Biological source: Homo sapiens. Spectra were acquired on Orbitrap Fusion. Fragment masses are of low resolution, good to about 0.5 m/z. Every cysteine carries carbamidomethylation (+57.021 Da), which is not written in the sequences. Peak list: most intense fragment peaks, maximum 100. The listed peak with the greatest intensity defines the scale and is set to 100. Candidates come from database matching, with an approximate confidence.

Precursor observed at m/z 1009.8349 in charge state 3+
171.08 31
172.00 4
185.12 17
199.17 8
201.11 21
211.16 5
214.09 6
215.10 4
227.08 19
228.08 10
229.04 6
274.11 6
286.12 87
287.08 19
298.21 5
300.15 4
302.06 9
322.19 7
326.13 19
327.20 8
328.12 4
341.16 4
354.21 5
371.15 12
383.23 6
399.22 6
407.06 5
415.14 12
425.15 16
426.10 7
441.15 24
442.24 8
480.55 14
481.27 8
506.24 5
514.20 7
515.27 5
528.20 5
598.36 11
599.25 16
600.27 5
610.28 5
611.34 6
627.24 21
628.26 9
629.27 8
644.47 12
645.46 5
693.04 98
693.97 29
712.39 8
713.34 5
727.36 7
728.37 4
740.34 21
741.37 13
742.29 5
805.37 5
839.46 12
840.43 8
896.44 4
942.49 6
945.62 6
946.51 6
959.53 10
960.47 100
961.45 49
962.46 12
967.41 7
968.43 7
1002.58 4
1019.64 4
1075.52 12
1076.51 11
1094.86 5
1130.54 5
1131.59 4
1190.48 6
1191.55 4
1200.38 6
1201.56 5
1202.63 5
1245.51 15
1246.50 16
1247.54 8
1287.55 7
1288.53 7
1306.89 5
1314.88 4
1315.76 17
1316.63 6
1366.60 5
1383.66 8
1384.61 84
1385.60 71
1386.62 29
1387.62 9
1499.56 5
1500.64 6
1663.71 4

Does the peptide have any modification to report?
Yes, it bears a heavy SILAC label on K20 and a heavy SILAC label on R25.

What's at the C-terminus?
R, arginine.

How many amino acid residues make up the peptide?
The peptide has 25 residues.

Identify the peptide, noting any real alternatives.
GLDIPEVDWIVQYDPPDDPK(+8)EYIHR(+10) 0.98

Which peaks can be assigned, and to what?
960.47 [y7]; 693.04 [y11^2]; 286.12 [b3]; 1384.61 [y11]; 1385.60 [y11 isotope]; 961.45 [y7 isotope]; 171.08 [b2]; 185.12 [y1]; 371.15 [a4]; 1075.52 [y8]; 644.47 [y10^2]; 839.46 [b8]; 598.36 [y4]; 481.27 [y7^2]; 840.43 [b8 isotope]; 727.36 [y5]; 1287.55 [y10]; 322.19 [y2]; 399.22 [b4]; 942.49 [y7-H2O]; 1190.48 [y9]; 945.62 [y15^2]; 1366.60 [y11-H2O]; 1191.55 [y9 isotope]; 728.37 [y5 isotope]

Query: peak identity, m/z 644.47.
The ion observed at m/z 644.47 is y10^2. It represents the last 10 residues (PDDPKEYIHR), charge 2+.